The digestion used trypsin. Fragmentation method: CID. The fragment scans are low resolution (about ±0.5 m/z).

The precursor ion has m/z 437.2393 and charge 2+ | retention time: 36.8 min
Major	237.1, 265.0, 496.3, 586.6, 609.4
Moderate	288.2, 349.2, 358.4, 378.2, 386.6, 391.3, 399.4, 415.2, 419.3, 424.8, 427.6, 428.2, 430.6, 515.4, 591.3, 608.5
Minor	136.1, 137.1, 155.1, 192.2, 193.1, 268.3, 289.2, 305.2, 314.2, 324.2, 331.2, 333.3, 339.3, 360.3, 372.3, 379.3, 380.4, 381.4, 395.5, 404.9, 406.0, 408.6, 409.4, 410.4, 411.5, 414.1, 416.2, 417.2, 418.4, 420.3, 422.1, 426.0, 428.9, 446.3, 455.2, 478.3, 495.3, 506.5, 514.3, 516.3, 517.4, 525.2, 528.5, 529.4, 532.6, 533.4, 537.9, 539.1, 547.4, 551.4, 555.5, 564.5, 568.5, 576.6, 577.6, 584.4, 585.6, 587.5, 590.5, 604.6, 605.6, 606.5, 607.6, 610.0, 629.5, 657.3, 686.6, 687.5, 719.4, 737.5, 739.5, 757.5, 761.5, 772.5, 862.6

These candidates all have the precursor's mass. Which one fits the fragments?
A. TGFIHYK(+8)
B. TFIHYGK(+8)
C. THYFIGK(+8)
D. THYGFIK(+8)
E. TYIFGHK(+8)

Answer E: TYIFGHK(+8). Matched fragment ions of the b and y series: 9 for A, 6 for B, 7 for C, 9 for D and 12 for E.

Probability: 98%
Fragment assignments:
y3: 349.2
y4: 496.3
y5: 609.4
y6: 772.5
b2: 265.0
b3: 378.2
b6: 719.4
y4-H2O: 478.3
y5-H2O: 591.3
a2: 237.1
parent-H2O(2+): 428.2
Y immonium: 136.1
b3 iso1: 379.3